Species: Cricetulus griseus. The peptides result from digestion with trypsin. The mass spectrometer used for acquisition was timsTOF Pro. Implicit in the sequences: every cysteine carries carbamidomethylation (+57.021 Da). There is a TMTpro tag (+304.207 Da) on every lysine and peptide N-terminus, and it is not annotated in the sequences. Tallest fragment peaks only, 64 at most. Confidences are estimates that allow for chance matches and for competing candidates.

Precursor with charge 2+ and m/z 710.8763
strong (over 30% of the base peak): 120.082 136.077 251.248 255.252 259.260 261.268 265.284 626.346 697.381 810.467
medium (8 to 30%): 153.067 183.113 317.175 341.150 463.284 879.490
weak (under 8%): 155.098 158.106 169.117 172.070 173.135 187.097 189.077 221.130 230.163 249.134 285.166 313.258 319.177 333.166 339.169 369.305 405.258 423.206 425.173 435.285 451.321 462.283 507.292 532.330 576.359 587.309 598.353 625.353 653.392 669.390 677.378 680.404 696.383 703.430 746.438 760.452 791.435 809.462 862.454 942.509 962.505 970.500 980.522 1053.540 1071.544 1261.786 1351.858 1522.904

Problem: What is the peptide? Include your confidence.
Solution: SAYALCTFAL
Conf.: 0.98
Alternatives: none

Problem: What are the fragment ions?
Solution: 120.082 = immonium F, 136.077 = immonium Y, 435.285 = a2, 463.284 = b2, 598.353 = a3, 626.346 = b3, 669.390 = a4, 697.381 = b4, 810.467 = b5, 942.509 = a6, 970.500 = b6, 1053.540 = b7-H2O, 1071.544 = b7

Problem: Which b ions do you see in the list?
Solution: b2, b3, b4, b5, b6 and b7.

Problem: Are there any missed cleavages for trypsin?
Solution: There are none.